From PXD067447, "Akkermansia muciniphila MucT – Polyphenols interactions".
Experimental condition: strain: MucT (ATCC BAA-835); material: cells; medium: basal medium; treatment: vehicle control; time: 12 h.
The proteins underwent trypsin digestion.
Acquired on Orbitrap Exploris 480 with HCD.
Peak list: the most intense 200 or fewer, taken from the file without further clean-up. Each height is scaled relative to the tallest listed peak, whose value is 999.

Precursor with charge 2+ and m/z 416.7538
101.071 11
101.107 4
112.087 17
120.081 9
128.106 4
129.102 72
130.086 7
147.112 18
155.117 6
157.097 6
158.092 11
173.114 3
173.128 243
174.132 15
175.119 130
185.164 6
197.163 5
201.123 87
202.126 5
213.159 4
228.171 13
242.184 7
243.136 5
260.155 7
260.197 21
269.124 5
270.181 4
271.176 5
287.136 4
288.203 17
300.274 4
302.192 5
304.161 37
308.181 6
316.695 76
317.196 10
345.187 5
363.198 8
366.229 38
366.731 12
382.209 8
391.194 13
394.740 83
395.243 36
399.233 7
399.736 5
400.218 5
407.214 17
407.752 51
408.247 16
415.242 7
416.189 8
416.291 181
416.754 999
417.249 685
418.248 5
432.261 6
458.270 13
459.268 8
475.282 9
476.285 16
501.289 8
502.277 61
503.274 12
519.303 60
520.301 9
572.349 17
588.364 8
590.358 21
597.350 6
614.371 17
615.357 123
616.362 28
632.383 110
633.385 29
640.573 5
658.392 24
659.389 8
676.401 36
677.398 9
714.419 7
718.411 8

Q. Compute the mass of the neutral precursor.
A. 831.493 Da, which is the difference m/z − 1.00728 multiplied by 2.

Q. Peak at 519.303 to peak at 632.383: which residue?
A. Gap: 113.080 | Match: leucine or isoleucine (L/I) | Residue mass: 113.084

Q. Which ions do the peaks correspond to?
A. 175.119 [y1 +R]; 519.303 [y4 +STR]; 260.155 [y4^2+]; 632.383 [y5 +I]; 316.695 [y5^2+]; 366.229 [y6^2+ +V]; 201.123 [b2 +TV]; 658.392 [b6]; 158.092 [y1-17]; 501.289 [y4-18]; 502.277 [y4-17]; 614.371 [y5-18]; 615.357 [y5-17]; 308.181 [y5-17^2+]; 714.419 [y6-17]; 173.128 [a2]; 407.752 [prec-18^2+]; 416.754 [prec^2+]; 185.164 [internal VI-28]; 213.159 [internal VI]; 345.187 [internal STR]; 458.270 [internal ISTR]; 112.087 [R-17 immonium]; 174.132 [a2 M+1]; 202.126 [b2 M+1]; 317.196 [y5^2+ M+1]; 366.731 [y6^2+ M+1]; 616.362 [y5-17 M+1]; 633.385 [y5 M+1]; 659.389 [b6 M+1]

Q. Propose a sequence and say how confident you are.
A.
- TVISTRR - 0.90